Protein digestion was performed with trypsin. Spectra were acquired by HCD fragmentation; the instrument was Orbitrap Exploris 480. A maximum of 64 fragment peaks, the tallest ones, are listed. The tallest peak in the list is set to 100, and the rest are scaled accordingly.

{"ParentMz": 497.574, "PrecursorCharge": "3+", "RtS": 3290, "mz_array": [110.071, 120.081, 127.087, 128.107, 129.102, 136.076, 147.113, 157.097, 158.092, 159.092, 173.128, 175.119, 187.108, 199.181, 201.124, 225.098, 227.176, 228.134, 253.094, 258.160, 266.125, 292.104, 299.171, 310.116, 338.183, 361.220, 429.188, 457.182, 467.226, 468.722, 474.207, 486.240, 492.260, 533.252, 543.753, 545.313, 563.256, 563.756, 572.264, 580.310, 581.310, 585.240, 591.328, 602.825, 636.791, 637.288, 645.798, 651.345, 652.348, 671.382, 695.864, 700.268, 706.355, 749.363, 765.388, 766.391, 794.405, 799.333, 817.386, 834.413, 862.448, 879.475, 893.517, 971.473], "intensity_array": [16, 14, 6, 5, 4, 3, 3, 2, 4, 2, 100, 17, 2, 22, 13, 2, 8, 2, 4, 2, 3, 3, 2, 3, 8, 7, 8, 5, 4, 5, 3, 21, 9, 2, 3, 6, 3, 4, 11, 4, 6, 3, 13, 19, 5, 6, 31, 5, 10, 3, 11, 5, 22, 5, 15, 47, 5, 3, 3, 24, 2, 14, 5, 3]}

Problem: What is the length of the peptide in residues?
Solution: Length: 13 residues.

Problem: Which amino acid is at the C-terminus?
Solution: Arginine, R.

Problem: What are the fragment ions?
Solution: 175.119 -> y1 +R; 361.220 -> y3 +SV; 492.260 -> y4 +M; 591.328 -> y5 +V; 706.355 -> y6 +D; 834.413 -> y7 +Q; 971.473 -> y8 +H; 486.240 -> y8(2+); 543.753 -> y9(2+) +D; 572.264 -> y10(2+) +G; 645.798 -> y11(2+) +F; 201.124 -> b2 +SI; 158.092 -> y1-NH3; 817.386 -> y7-NH3; 563.256 -> y10-H2O(2+); 563.756 -> y10-NH3(2+); 636.791 -> y11-H2O(2+); 637.288 -> y11-NH3(2+); 173.128 -> a2; 187.108 -> int SV; 225.098 -> int DH-CO; 253.094 -> int DH; 266.125 -> int HQ; 310.116 -> int GDH; 457.182 -> int FGDH; 110.071 -> imm. H; 120.081 -> imm. F

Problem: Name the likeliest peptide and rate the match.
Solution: SIFGDHQDVMSVR
Probability: 0.99
Competing matches: none

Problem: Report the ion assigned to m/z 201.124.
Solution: The peak at m/z 201.124 is assigned to b2, which represents the first 2 residues (SI), charge 1+.

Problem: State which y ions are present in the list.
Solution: y1, y3, y4, y5, y6, y7, y8, y9, y10 and y11.

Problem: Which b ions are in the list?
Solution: b2.